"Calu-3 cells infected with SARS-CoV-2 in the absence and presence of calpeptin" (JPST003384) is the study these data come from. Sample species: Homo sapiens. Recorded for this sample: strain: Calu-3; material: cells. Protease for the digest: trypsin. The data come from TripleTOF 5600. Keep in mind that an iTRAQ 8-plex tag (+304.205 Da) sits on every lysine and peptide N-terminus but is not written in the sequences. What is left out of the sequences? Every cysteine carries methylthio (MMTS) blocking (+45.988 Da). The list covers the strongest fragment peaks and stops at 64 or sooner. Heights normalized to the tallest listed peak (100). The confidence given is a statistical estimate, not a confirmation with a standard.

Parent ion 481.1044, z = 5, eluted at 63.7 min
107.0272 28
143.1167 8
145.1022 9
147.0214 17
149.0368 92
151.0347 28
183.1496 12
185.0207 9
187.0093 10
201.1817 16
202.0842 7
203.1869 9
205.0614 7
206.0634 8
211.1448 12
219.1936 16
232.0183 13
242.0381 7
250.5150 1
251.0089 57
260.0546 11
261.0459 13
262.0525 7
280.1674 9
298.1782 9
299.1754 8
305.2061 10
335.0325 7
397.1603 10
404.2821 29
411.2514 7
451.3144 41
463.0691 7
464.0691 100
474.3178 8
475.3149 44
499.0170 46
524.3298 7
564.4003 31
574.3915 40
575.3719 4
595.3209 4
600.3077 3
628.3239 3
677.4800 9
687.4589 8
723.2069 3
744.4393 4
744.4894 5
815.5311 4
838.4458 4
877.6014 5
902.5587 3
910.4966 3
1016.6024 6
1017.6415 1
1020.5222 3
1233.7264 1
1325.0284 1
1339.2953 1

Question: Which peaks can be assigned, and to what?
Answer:
m/z 451.31: y1
m/z 564.40: y2
m/z 677.48: y3
m/z 877.60: y5
m/z 404.28: b1
m/z 475.31: b2
m/z 574.39: b3
m/z 687.46: b4
m/z 744.49: b5
m/z 815.53: b6
m/z 902.56: b7
m/z 1016.60: b9

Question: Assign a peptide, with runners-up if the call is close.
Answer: VAVLGASGGIGQPLSLLLK [0.99]

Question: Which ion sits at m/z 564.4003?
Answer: The signal at m/z 564.4003 corresponds to y2, namely the last 2 residues (LK), charge 1+.

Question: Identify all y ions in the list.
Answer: y1, y2, y3 and y5.

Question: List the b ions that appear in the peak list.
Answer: b1, b2, b3, b4, b5, b6, b7 and b9.

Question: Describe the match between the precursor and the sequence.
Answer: Calculation gives m/z 481.1059, hence an error of -3.0 ppm.